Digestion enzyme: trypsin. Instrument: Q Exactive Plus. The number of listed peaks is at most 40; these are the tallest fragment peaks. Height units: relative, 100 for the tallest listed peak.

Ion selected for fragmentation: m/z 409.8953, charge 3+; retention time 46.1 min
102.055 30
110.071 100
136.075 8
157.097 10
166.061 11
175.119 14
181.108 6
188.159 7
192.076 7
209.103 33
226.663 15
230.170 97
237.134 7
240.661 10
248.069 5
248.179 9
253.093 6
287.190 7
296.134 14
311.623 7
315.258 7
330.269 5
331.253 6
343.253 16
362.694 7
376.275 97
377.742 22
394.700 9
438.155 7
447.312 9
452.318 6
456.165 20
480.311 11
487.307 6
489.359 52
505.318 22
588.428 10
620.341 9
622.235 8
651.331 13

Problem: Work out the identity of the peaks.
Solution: 110.071 -> imm(H), 181.108 -> a2, 209.103 -> b2, 230.170 -> whole tag, 248.069 -> SC[Carbamidomethyl] internal, 296.134 -> b3, 311.623 -> b6-H2O^2+, 376.275 -> y1, 438.155 -> b4-H2O, 456.165 -> b4, 489.359 -> y2, 588.428 -> y3, 622.235 -> b6-H2O

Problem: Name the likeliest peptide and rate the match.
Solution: AHSC[Carbamidomethyl]PSVLK[TMT6plex] (0.99)

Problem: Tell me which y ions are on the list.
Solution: y1, y2 and y3.

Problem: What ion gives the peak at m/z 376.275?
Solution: That's y1 at m/z 376.275, in other words the last residue (K), charge 1+.

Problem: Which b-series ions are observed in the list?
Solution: b2, b3 and b4.

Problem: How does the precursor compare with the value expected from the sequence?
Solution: The calculated m/z is 409.8954, so the error is -0.3 ppm.